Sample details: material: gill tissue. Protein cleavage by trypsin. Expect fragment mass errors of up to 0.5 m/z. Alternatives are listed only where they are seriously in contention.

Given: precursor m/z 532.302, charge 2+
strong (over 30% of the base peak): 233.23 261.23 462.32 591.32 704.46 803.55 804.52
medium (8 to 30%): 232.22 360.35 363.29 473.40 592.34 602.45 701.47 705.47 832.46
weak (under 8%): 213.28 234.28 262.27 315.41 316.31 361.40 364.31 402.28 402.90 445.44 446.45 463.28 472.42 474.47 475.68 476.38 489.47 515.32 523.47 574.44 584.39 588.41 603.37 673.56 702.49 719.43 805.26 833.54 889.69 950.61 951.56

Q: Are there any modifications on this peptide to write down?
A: None to report.

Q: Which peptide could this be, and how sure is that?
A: IFVLEVMGR
Est. probability: 0.99

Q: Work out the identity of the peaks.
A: 232.22 (y2), 363.29 (y3), 462.32 (y4), 591.32 (y5), 704.46 (y6), 803.55 (y7), 402.28 (y7++), 950.61 (y8), 261.23 (b2), 360.35 (b3), 473.40 (b4), 602.45 (b5), 701.47 (b6), 832.46 (b7), 889.69 (b8), 584.39 (b5-H2O), 233.23 (a2), 523.47 (parent-H2O++), 361.40 (b3 iso1), 364.31 (y3 iso1), 463.28 (y4 iso1), 474.47 (b4 iso1), 592.34 (y5 iso1), 603.37 (b5 iso1), 702.49 (b6 iso1), 705.47 (y6 iso1), 804.52 (y7 iso1), 833.54 (b7 iso1), 951.56 (y8 iso1)

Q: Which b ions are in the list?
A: b2, b3, b4, b5, b6, b7 and b8.

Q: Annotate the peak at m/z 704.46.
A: Ion: y6. m/z: 704.46. Corresponds to the last 6 residues (LEVMGR), charge 1+.

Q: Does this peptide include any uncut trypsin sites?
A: Missed cleavages: none.

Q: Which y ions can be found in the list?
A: y2, y3, y4, y5, y6, y7 and y8.